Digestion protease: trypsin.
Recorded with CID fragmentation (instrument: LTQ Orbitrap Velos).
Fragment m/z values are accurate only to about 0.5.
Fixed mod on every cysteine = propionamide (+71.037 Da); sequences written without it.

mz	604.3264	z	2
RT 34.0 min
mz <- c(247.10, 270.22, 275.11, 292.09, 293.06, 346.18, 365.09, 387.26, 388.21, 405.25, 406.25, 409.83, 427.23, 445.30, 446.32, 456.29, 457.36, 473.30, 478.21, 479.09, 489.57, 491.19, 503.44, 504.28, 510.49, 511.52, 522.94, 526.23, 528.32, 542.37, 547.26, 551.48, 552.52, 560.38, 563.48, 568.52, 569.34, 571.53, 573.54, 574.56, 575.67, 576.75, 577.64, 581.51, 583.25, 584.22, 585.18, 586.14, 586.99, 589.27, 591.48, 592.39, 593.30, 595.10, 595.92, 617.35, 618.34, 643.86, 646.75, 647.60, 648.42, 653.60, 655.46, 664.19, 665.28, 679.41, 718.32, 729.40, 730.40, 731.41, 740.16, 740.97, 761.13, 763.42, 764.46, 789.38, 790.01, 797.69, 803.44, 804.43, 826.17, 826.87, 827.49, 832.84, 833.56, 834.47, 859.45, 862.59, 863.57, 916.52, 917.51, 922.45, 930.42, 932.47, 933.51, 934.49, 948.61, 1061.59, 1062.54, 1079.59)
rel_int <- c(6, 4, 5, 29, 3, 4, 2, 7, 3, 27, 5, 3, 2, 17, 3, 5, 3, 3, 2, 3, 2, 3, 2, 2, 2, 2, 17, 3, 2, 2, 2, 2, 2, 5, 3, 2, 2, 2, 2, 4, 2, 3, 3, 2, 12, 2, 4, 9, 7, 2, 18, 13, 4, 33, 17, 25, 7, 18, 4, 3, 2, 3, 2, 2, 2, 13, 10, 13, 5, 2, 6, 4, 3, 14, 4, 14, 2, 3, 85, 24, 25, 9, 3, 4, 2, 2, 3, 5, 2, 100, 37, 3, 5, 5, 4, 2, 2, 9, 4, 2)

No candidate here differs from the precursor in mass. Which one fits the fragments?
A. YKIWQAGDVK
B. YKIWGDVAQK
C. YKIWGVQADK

Best fit: B

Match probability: 99%
Labelled peaks:
y3	346.18
y4	445.30
y5	560.38
y6	617.35
y7	803.44
y8	916.52
y9(2+)	522.94
b2	292.09
b3	405.25
b4	591.48
b5	648.42
b6	763.42
b7	862.59
b8	933.51
b9	1061.59
y5-H2O	542.37
b3-H2O	387.26
parent-H2O(2+)	595.10
b3+i	406.25
y4+i	446.32
y6+i	618.34
b6+i	764.46
y7+i	804.43
b7+i	863.57
y8+i	917.51
b8+i	934.49
b9+i	1062.54